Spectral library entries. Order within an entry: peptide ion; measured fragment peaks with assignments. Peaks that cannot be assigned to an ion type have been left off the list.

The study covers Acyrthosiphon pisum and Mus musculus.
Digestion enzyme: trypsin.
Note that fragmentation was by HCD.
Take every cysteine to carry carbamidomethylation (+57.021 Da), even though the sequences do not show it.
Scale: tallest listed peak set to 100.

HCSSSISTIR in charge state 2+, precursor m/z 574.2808
110.07 100 immonium H
158.09 3 y1-NH3+
175.12 15 y1+
270.10 3 a2+
298.10 14 b2+
476.28 4 y4+
676.40 4 y6+
763.43 9 y7+
832.45 5 y8-H2O+
850.46 39 y8+
992.48 4 y9-H2O+
1010.49 55 y9+
Match confidence: 0.99